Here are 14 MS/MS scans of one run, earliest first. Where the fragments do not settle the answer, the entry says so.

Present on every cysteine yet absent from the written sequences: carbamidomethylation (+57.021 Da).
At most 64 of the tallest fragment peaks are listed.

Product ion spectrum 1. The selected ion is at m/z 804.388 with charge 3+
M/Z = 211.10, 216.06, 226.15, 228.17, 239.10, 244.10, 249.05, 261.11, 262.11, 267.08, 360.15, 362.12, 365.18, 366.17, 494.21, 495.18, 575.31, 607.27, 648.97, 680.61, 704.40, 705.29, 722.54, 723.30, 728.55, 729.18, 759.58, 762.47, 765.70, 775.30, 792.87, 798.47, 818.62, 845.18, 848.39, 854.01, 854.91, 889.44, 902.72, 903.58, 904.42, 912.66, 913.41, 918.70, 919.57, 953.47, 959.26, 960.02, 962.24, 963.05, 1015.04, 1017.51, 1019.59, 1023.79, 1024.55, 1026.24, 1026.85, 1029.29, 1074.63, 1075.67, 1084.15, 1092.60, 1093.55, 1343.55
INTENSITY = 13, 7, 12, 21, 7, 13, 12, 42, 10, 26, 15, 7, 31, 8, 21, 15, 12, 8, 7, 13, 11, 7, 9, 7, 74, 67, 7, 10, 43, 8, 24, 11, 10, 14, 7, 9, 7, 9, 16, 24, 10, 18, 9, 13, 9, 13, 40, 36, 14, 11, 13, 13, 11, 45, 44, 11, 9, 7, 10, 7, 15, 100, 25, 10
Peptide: VQHELDEAEERADIAESQVNK as its M+1 isotope
Match probability: 85%
Alternatives: none
Calculated mass: 2409.1408 Da | Share of listed intensity explained: 41% | Backbone bonds with an ion: 13 of 20
What each peak is: y19³⁺ (728.55); y18²⁺ (1023.79); y2 (261.11); y17²⁺ (959.26); b3 (365.18); b2 (228.17); b4 (494.21); y16²⁺ (902.72); y3 (360.15); y15²⁺ or b15-H2O²⁺ (845.18); b17²⁺ (962.24); y12²⁺ (680.61); b2-NH3 (211.10); y2-NH3 (244.10); b16²⁺ (918.70); y5 (575.31); b18²⁺ (1026.24); y6 or b12²⁺ (704.40); b14²⁺ (818.62); y10 (1074.63); b15²⁺ (854.01); b5 (607.27); y7 (775.30); b3 iso1 (366.17); b6²⁺ (362.12)

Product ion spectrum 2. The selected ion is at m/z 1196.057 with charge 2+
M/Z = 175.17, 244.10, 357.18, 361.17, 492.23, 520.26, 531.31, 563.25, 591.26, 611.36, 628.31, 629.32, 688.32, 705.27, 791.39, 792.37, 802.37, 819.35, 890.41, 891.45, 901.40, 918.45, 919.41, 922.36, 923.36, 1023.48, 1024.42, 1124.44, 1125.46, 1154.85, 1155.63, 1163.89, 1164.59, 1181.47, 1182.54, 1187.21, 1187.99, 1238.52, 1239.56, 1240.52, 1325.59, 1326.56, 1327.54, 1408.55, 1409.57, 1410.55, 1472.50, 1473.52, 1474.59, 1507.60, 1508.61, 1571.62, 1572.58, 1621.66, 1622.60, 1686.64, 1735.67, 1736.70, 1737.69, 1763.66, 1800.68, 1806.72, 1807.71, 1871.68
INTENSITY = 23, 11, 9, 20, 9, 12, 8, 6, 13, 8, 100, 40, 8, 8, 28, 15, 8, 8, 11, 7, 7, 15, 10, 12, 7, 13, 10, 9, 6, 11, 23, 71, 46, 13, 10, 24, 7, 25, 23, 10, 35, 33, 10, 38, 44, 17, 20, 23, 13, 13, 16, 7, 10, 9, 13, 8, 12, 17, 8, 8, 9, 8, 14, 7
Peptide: KDLYANNVM(ox)SGGTTMYPGIADR as its M+1 isotope
Match probability: 50%
Alternatives: KDLYANN(deam)VM(ox)SGGTTMYPGIADR (confidence 5%)
Either deamidation, or the instrument picked a heavier isotope.
What each peak is (first sequence): y6 (628.31); y11-NH3 (1164.59); y6 iso1 (629.32); y13 (1325.59); y13 iso1 (1326.56); y7 (791.39); y12 (1238.52); y1 (175.17); y12 iso1 (1239.56); y3 (361.17); y14 (1472.50); b8 (918.45); y7 iso1 (792.37); y11 (1181.47); y9 (1023.48); b5 (591.26); y8 (922.36); b4 (520.26); b2 (244.10); a8 (890.41); b8 iso1 (919.41); y9 iso1 (1024.42); y11 iso1 (1182.54); b3 (357.18); a4 (492.23); y10 (1124.44); b7-NH3 (802.37); b6-NH3 (688.32); b6 (705.27); b7 (819.35); y5 (531.31); b8-NH3 (901.40); y8 iso1 (923.36); y10 iso1 (1125.46); a5 (563.25)

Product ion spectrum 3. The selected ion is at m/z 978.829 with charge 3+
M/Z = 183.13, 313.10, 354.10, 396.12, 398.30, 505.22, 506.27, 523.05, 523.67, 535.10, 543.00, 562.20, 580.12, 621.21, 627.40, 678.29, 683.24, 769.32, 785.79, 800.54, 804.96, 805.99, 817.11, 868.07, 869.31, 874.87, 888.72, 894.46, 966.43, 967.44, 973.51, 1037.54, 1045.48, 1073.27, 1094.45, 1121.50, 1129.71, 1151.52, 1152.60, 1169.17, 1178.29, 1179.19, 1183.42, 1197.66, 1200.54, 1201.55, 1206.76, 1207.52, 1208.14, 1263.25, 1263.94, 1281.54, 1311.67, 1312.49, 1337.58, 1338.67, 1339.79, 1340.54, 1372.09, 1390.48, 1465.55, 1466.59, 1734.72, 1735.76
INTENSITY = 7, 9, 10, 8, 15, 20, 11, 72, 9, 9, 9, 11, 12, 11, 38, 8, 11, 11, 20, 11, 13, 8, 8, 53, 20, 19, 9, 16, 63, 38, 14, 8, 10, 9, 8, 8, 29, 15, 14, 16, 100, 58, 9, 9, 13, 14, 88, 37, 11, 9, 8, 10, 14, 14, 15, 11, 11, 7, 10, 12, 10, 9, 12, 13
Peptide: GPTGPIGPP(ox)GPAGQPGDKGEGGAP(ox)GLP(ox)GIAGPR
Match probability: 40%
Alternatives: GPTGPIGPP(ox)GPAGQPGDKGEGGAPGLP(ox)GIAGP(ox)R (confidence 25%)
The peaks do not settle the modification site.
What each peak is (first sequence): y26²⁺ (1178.29); y27²⁺ (1206.76); b6 (523.05); y10 (966.43); y19²⁺ (868.07); y10 iso1 (967.44); y25²⁺ (1129.71); y26³⁺ (785.79); b6-H2O (505.22); y29³⁺ (874.87); y26-H2O²⁺ (1169.17); y13 (1151.52); y15 (1337.58); y29²⁺ (1311.67); b14 (1200.54); y19 iso1 (1735.76); y27³⁺ (804.96); b7 (580.12); y31²⁺ (1390.48); y19 (1734.72); y15 iso1 (1338.67); y7 (683.24); b7-H2O (562.20); y16 (1465.55); b32-NH3²⁺ or b32-H2O²⁺ (1372.09); y27-H2O²⁺ (1197.66); b27²⁺ or b14-NH3 (1183.42); y28²⁺ (1263.25); y16 iso1 (1466.59); y24²⁺ (1073.27); b4 (313.10); b16²⁺ (678.29); y11 (1037.54); y12 (1094.45)

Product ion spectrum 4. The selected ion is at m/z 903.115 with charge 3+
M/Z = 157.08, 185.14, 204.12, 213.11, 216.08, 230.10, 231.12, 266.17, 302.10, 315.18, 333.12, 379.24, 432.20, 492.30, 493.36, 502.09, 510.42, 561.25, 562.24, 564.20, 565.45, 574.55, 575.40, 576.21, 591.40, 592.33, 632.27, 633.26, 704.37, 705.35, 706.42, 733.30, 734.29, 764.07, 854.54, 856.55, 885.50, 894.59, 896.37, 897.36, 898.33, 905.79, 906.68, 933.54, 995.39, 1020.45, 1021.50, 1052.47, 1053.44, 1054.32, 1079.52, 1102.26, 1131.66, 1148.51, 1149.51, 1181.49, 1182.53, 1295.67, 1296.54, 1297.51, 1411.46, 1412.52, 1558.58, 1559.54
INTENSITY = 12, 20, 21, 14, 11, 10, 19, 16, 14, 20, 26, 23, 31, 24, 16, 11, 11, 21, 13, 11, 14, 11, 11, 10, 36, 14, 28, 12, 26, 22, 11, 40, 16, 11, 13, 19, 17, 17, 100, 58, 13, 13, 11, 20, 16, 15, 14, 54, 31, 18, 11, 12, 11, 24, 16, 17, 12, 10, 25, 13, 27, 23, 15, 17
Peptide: KHILVINDSQFDDEGVYTAEVEGK as its M+1 isotope
Match probability: 90%
Alternatives: none
Calculated mass: 2705.3184 Da | Share of listed intensity explained: 69% | Backbone bonds with an ion: 19 of 23 | Protein match: Titin (TTN, Q8WZ42)
What each peak is: y8 (896.37); y8 iso1 (897.36); y10 (1052.47); y7 (733.30); b5 or y11²⁺ (591.40); y4 (432.20); y10 iso1 (1053.44); y6 (632.27); y13 (1411.46); b6 (704.37); y3 (333.12); y12 (1296.54); b10 (1148.51); b4 (492.30); y13 iso1 (1412.52); b3 (379.24); y2 (204.12); y5 (561.25); b8 (933.54); y3-H2O (315.18); b15²⁺ (856.55); y14 iso1 (1559.54); y11 (1181.49); b2 (266.17); b10 iso1 (1149.51); y7 iso1 (734.29); y9 (995.39); b9 (1020.45); y14 (1558.58); y12 iso1 (1297.51); b16²⁺ (905.79); y11 iso1 (1182.53); y6 iso1 (633.26); b10-NH3 (1131.66); b11 (1295.67)

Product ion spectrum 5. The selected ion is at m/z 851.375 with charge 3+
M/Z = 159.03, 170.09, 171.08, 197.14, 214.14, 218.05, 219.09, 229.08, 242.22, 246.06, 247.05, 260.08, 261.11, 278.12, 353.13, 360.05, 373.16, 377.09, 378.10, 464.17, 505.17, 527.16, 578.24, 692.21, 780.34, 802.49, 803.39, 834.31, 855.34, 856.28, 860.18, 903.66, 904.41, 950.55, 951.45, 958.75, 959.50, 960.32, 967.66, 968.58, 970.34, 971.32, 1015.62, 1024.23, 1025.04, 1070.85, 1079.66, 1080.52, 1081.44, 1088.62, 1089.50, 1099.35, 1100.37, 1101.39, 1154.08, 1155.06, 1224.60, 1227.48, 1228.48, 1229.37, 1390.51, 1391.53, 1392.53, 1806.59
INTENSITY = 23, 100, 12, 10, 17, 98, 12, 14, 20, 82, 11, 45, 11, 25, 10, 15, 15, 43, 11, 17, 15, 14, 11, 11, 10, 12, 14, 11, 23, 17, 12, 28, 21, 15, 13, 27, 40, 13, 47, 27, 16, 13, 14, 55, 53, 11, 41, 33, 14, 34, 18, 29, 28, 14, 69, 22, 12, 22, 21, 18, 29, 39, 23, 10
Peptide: NMMQIQSDNVYKEDYNNWMK as its M+1 isotope
Match probability: 75%
Alternatives: NMMQIQ(deam)SDNVYKEDYNNWMK (confidence 10%); NMMQIQSDN(deam)VYKEDYNNWMK (confidence 5%)
Protein match: Nebulin (NEB, P20929)
What each peak is (first sequence): a2 (218.05); b2 (246.06); y16²⁺ (1024.23); y15²⁺ (967.66); y2-H2O (260.08); b3 (377.09); y8 (1099.35); y10 (1390.51); y14²⁺ (903.66); y2 (278.12); y6 (855.34); immonium W (159.03); y9 (1227.48); y3 (464.17); y7 (970.34); b4 (505.17); b3-NH3 (360.05); b2-NH3 (229.08); y13²⁺ (860.18); y12²⁺ (802.49); y5 (692.21); b3 iso1 (378.10); y4 (578.24)

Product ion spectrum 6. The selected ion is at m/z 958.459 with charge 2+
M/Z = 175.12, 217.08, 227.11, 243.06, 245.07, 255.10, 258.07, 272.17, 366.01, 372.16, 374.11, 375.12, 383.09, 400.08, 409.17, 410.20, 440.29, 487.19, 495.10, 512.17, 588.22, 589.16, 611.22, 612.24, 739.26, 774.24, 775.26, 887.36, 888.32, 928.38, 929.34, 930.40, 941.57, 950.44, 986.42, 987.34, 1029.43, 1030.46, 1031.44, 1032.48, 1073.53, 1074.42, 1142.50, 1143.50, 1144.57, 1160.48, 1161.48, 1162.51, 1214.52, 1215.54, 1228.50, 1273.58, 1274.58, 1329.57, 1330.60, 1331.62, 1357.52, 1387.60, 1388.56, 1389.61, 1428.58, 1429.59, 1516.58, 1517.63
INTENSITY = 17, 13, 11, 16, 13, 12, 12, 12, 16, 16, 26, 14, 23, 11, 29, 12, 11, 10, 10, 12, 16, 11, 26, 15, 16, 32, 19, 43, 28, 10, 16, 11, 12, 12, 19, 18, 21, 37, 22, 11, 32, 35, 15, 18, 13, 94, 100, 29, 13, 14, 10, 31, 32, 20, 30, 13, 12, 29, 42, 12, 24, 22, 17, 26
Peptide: R(cit)NQENISSVLYSDSFR
Match probability: 98%
Alternatives: none
Calculated mass: 1914.9072 Da | Share of listed intensity explained: 43% | Backbone bonds with an ion: 12 of 15 | Protein match: Nebulin (NEB, P20929)
What each peak is: y10 (1160.48); y7 (887.36); y6 (774.24); y9 (1073.53); y11 (1273.58); y12 (1387.60); y3 (409.17); y7 iso1 (888.32); y5 (611.22); b3-NH3 (383.09); b9 (1029.43); y8 (986.42); y6 iso1 (775.26); y10-NH3 (1143.50); y13 (1516.58); y1 (175.12); a3 (372.16); b6-NH3 (739.26); b10 (1142.50); y10-NH3 iso1 (1144.57); b2-NH3 (255.10); b4-NH3 (512.17); b2 (272.17); b3 (400.08)

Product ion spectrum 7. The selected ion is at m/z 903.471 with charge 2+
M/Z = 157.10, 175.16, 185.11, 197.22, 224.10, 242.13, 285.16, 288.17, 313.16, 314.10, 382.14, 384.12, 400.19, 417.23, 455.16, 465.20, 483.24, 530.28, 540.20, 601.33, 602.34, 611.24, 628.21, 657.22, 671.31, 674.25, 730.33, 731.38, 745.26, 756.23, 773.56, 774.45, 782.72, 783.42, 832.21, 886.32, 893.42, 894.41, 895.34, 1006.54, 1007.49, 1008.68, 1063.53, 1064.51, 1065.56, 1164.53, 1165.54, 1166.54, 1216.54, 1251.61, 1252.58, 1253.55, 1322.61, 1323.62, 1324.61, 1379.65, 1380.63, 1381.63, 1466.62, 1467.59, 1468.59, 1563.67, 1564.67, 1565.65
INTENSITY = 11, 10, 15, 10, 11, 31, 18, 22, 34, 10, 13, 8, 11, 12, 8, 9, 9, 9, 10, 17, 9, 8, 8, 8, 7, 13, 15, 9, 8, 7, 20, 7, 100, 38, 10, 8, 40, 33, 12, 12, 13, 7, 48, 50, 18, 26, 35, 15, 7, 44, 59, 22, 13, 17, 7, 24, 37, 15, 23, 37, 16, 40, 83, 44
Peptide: AAVPSGASTGIYEALELR as its M+1 isotope
Match probability: 70%
Alternatives: none
What each peak is: y15²⁺ (782.72); y9 (1063.53); y11 (1251.61); y15 (1563.67); y7 (893.42); b3 (242.13); y10 (1164.53); y13 (1379.65); y14 (1466.62); y2 (288.17); y15-H2O²⁺ (773.56); y5 (601.33); y6 (730.33); y12 (1322.61); y8 (1006.54); y3 (417.23); b3-H2O (224.10); y1-H2O (157.10); y3-NH3 (400.19); y1 (175.16); y16²⁺ (832.21); b6-H2O (465.20); b6 (483.24); y4 (530.28); y5 iso1 (602.34); a6 (455.16)

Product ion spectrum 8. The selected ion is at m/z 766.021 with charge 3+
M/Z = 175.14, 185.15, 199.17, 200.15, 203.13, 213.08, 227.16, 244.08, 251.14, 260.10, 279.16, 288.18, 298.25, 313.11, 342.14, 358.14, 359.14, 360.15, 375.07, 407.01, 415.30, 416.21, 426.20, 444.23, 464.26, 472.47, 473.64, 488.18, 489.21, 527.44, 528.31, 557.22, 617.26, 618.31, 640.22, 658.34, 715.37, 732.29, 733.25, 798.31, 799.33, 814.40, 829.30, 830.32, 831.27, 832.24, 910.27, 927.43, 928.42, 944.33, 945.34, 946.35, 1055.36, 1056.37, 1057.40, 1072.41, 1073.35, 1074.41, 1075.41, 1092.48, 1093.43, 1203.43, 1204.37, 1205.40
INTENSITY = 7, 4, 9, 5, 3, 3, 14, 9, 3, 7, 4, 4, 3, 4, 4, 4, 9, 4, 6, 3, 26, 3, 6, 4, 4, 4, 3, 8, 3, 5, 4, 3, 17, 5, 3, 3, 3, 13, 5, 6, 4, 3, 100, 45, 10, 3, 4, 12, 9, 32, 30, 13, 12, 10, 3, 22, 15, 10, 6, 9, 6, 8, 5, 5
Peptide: ILAQMTGTEFMQ(deam)DPDEEALR
Match probability: 90%
Alternatives: none
Calculated mass: 2295.0399 Da | Share of listed intensity explained: 62% | Backbone bonds with an ion: 16 of 19 | Protein match: LIM domain-binding protein 3 (LDB3, O75112)
What each peak is: y7 (829.30); y7 iso1 (830.32); y8 (944.33); y7²⁺ (415.30); y5 (617.26); y9 (1073.35); b2 (227.16); y6 (732.29); y9-H2O (1055.36); y9 iso1 (1074.41); a2 (199.17); b10 (1092.48); y3 (359.14); y4 (488.18); y1 (175.14); b10 iso1 (1093.43); b8-H2O (798.31); b4 (426.20); y5 iso1 (618.31); y6 iso1 (733.25); y2 (288.18); y3-NH3 (342.14); b3 (298.25); b6-H2O (640.22); y4 iso1 (489.21); b7 (715.37); b6 (658.34); b5 (557.22)

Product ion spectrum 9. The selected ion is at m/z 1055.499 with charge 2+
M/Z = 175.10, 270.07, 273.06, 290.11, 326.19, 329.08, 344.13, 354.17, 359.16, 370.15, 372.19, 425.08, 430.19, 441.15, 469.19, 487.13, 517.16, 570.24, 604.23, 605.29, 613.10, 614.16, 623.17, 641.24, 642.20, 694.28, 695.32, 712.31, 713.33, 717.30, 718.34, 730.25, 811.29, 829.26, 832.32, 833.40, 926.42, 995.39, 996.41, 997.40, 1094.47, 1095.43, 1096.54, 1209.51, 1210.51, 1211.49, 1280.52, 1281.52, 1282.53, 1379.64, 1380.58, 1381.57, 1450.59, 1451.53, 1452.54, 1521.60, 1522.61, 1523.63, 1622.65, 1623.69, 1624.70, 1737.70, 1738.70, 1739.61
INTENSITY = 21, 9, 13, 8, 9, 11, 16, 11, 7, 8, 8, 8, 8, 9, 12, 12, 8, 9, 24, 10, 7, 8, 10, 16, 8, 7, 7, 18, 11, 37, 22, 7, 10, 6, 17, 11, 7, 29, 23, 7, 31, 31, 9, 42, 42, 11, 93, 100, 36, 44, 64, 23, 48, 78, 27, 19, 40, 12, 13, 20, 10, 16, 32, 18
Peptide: GTGGVDTAAVADVYDISNIDR as its M+1 isotope
Match probability: 25%
Alternatives: GTGGVDTAAVADVYDISN(deam)IDR (confidence 15%)
Either deamidation, or the instrument picked a heavier isotope.
What each peak is (first sequence): y11 (1280.52); y13 (1450.59); y12 (1379.64); y10 (1209.51); y6 (717.30); y9 (1094.47); y8 (995.39); y5 (604.23); y8 iso1 (996.41); y6 iso1 (718.34); y1 (175.10); y14 (1521.60); b9-H2O (712.31); y7 (832.32); y16 (1737.70); b8-H2O (641.24); a5 (344.13); y15 (1622.65); b4 (273.06); b6 (487.13); b6-H2O (469.19); b5-H2O (354.17); y7 iso1 (833.40); b10-H2O (811.29); y5 iso1 (605.29); b7-H2O (570.24); y2 (290.11); b5 (372.19); y4 (517.16); b9 (730.25); b10 (829.26)

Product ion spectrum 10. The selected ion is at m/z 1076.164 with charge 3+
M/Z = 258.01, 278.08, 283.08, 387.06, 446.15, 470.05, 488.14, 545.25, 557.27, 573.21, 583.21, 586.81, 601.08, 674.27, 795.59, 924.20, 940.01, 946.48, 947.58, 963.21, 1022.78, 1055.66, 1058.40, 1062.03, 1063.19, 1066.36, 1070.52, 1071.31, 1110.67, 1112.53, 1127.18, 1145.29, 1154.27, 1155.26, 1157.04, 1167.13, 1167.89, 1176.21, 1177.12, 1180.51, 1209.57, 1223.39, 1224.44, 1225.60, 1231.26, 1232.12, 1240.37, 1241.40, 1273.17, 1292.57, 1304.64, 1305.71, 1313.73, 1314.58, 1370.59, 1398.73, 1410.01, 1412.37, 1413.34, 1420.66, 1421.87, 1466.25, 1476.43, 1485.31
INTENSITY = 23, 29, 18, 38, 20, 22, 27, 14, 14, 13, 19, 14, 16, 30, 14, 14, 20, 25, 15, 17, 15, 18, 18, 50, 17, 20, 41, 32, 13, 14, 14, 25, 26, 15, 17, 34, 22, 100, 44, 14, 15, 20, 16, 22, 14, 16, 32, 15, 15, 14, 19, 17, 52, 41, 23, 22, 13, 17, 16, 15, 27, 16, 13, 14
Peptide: CPETLFQPSFIGM(ox)ESAGIHETTYNSIMK plus a sodium ion in place of a proton (+21.982 Da), site not determined
Match probability: 25%
Alternatives: CPETLFQP(ox)SFIGMESAGIHETTYNSIMK plus a sodium ion in place of a proton (+21.982 Da), site not determined (confidence 10%)
The peaks do not settle the modification site.
What each peak is (first sequence): y21²⁺ (1176.21); y23²⁺ (1313.73); b19-H2O²⁺ (1062.03); b3 (387.06); y21-H2O²⁺ (1167.13); y22²⁺ (1240.37); y2 (278.08); b4 (488.14); b2 (258.01); y24²⁺ (1370.59); y10 (1223.39); y23-H2O²⁺ (1304.64); b5-H2O (583.21); y10 iso1 (1224.44); b5 (601.08); b26-H2O²⁺ (1466.25); y27³⁺ (1022.78); y25²⁺ (1420.66); a11 (1292.57); y26²⁺ (1485.31); a5 (573.21)

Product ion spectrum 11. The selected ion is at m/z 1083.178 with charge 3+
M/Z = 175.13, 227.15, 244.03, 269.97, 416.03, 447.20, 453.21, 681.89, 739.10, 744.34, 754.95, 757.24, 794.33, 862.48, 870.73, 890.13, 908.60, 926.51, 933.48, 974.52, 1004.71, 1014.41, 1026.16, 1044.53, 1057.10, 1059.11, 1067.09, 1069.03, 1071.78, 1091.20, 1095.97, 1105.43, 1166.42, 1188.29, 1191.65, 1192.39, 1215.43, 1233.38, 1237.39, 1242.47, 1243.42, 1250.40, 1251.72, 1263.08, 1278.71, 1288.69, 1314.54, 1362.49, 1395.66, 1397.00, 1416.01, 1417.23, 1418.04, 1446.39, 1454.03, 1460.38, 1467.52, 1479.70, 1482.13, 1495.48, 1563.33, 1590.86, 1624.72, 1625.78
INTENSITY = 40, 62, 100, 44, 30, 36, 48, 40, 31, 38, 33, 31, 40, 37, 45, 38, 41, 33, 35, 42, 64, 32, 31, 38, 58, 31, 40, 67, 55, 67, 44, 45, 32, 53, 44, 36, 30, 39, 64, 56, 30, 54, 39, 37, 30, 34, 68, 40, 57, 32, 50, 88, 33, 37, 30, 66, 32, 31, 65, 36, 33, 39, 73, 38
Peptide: DQATYEDFVEGLRVFDKEGN(deam)GTVMGAELR
Match probability: 85%
Alternatives: none
Calculated mass: 3246.5139 Da | Share of listed intensity explained: 22% | Backbone bonds with an ion: 11 of 28 | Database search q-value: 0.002 | Protein match: Myosin light chain 1/3, skeletal muscle isoform (MYL1, P05976)
What each peak is: b2 (244.03); y15 (1624.72); b22²⁺ or b11-H2O (1237.39); b26²⁺ (1416.01); y11 (1105.43); y1 (175.13); y13 (1362.49); y15 iso1 (1625.78); y16²⁺ (862.48); y9 (933.48); y26²⁺ (1467.52); y14²⁺ (739.10); b4 (416.03)

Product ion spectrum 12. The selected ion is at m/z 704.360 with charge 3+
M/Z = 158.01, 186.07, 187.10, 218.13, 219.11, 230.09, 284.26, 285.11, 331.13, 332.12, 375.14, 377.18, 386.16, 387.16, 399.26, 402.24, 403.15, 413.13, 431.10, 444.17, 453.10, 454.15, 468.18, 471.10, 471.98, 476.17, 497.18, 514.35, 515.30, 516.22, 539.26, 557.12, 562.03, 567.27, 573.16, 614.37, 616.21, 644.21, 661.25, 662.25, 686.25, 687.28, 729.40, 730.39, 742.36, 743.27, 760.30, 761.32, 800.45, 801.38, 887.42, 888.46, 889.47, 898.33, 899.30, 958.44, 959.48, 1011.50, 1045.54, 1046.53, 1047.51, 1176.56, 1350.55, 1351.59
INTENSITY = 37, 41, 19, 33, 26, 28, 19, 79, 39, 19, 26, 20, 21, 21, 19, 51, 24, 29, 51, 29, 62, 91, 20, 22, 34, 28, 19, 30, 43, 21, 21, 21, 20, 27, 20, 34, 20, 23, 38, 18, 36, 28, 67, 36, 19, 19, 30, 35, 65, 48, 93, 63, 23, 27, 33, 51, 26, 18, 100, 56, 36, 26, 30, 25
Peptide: NAVTQFVSSMSASADVLALAK as its M+1 isotope
Match probability: 30%
Alternatives: NAVTQ(deam)FVSSMSASADVLALAK (confidence 30%)
Either deamidation, or the instrument picked a heavier isotope.
What each peak is (first sequence): y11 (1045.54); y9 (887.42); b3 (285.11); y7 (729.40); y8 (800.45); y9 iso1 (888.46); y11 iso1 (1046.53); y4 (402.24); y10 (958.44); y5 (515.30); b2 (186.07); y3 (331.13); b6 (661.25); a2 (158.01); y7 iso1 (730.39); y6 (614.37); y2 (218.13); b5 or y11-H2O²⁺ (514.35); y14 (1350.55); b7 (760.30); y9²⁺ (444.17); y12 (1176.56); y10 iso1 (959.48); y14 iso1 (1351.59); b6-NH3 (644.21); b4 (386.16); b7-H2O (742.36); b5-NH3 (497.18); b6 iso1 (662.25)

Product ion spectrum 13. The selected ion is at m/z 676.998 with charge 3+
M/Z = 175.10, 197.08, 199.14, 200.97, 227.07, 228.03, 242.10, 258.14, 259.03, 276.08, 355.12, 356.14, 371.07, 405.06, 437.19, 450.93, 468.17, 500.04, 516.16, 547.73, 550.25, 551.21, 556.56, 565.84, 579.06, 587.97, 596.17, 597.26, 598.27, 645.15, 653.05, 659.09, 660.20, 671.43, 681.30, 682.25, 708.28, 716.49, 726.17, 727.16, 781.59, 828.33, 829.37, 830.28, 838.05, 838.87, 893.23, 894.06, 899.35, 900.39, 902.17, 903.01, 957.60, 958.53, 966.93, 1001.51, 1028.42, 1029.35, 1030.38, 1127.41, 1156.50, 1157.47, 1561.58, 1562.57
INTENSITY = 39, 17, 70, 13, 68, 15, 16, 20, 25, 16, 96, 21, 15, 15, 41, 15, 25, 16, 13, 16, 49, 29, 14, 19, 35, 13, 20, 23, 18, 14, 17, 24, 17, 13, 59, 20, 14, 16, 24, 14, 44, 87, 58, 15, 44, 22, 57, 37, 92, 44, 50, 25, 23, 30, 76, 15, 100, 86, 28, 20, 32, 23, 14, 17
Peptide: PEQIEEFKEAFMLFDR
Match probability: 99%
Alternatives: none
Calculated mass: 2027.9663 Da | Share of listed intensity explained: 64% | Backbone bonds with an ion: 14 of 15 | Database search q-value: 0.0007 | Protein match: Myosin light chain 3 (MYL3, P08590)
What each peak is: y8 (1028.42); b3 (355.12); y7 (899.35); y6 (828.33); y15²⁺ (966.93); a2 (199.14); b2 (227.07); y5 (681.30); y6 iso1 (829.37); y14²⁺ (902.17); y4 (550.25); y7 iso1 (900.39); y13²⁺ (838.05); y12²⁺ (781.59); y3 (437.19); y1 (175.10); y9²⁺ (579.06); y9 (1156.50); b4 (468.17); b6 (726.17); y15-H2O²⁺ (957.60); b5 (597.26); y9 iso1 (1157.47); b3 iso1 (356.14); y5 iso1 (682.25); b9²⁺ (565.84); y12 iso1 (1562.57); b8 (1001.51); y12 (1561.58); b6 iso1 (727.16)

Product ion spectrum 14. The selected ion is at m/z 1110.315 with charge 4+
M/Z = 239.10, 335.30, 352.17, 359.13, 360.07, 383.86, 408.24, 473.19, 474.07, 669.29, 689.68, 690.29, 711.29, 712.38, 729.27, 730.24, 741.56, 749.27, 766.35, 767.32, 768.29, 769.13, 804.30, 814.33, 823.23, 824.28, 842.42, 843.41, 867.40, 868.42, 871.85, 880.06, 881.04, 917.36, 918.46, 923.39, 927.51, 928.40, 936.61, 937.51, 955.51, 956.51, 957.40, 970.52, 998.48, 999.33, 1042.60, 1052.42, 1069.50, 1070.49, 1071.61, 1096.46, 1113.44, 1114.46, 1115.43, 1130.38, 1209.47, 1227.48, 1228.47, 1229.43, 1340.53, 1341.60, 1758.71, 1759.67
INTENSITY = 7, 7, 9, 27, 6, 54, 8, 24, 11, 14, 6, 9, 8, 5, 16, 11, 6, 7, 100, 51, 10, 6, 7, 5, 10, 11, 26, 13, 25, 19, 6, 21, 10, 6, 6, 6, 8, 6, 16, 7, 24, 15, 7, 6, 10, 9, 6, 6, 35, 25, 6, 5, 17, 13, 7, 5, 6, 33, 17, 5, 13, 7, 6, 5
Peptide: THLYTLILNPDNSFEILVDQSVVNSGNLLNDMTPPVNPSR as its M+1 isotope
Match probability: 45%
Alternatives: THLYTLILNPDNSFEILVDQSVVNSGNLLN(deam)DMTPPVNPSR (confidence 15%); THLYTLILNPDNSFEILVDQSVVN(deam)SGNLLNDMTPPVNPSR (confidence 10%); THLYTLILNPDNSFEILVDQSVVNSGN(deam)LLNDMTPPVNPSR (confidence 5%)
What each peak is (first sequence): y7 (766.35); y7²⁺ (383.86); y7 iso1 (767.32); b9 (1069.50); y11 (1227.48); y3 (359.13); b7 (842.42); b9 iso1 (1070.49); y8 (867.40); y4 (473.19); b8 (955.51); b15²⁺ (880.06); y10 (1113.44); y11 iso1 (1228.47); b16²⁺ (936.61); b6 (729.27); b8 iso1 (956.51); y6 (669.29); y10 iso1 (1114.46); b7 iso1 (843.41); y12 (1340.53); y9 (998.48); b3 (352.17); y9 iso1 (999.33); b6-H2O (711.29); a8 or b16-H2O²⁺ (927.51); y12 iso1 (1341.60); y7-NH3 (749.27); b2 (239.10); y6²⁺ (335.30); b18²⁺ (1042.60); b9-NH3 (1052.42); b15 (1758.71); y11-H2O (1209.47); y3 iso1 (360.07); y10-NH3 (1096.46); a7 (814.33); b15 iso1 (1759.67)

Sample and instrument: The material is from Homo sapiens. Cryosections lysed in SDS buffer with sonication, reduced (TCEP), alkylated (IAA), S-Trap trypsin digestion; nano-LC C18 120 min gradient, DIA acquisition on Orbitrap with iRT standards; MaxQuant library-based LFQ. Sample details: material: skeletal muscle biopsy; clinical group: healthy (no neuromuscular disorder); extract: whole tissue protein lysate, tryptic digest. Enzyme used for proteolysis: trypsin. Run on Orbitrap Fusion Lumos, fragmented with HCD. MS2 resolution: low (0.5 m/z tolerance).